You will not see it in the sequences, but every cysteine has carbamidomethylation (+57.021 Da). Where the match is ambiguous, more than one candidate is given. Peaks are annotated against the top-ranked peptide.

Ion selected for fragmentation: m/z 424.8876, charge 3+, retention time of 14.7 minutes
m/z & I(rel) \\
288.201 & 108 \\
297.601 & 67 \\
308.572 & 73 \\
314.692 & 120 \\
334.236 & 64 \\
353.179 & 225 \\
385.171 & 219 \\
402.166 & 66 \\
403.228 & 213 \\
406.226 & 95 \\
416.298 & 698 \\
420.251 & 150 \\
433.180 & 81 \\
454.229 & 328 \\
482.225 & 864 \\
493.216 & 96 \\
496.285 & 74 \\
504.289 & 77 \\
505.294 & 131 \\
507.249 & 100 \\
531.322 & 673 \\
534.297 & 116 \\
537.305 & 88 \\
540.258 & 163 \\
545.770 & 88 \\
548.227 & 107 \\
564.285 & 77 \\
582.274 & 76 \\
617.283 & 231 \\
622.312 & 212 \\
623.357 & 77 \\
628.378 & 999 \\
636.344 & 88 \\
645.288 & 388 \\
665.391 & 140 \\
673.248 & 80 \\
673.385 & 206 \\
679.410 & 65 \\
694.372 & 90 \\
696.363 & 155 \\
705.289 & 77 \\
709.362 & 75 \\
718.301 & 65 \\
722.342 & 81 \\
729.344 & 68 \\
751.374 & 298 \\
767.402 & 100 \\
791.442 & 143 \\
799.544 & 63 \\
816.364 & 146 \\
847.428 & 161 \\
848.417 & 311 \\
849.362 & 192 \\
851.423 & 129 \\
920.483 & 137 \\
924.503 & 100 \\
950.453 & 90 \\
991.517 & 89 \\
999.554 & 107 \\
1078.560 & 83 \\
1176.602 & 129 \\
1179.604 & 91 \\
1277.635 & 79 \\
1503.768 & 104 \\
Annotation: 416.298 -> y3, 531.322 -> y4, 628.378 -> y5, 314.692 -> y5^2, 791.442 -> y6, 920.483 -> y7, 991.517 -> y8, 1078.560 -> y9, 353.179 -> b4, 482.225 -> b5, 645.288 -> b6, 454.229 -> a5, 385.171 -> internal PSAE
Peptide candidates: {"PPSAEYPDLRK": 0.90}
Mods: none
Theoretical neutral mass: 1271.6510 Da
Precursor mass error: -7.9 ppm
Protein: Creatine kinase U-type, mitochondrial (Ckmt1, P30275)
Location: 49-59
Protein's organism: Mus musculus
Measured neutral mass: 1271.641 Da
Termini: one end was not made by the enzyme
Stretches of unproven order: L9-K11

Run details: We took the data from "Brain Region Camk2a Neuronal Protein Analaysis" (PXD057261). Sample origin: Mus musculus. Recorded for this sample: extract: BONCAT-labelled protein enrichment (DBCO beads). Proteolysis was carried out with trypsin. Measurements were performed with timsTOF Pro as the instrument.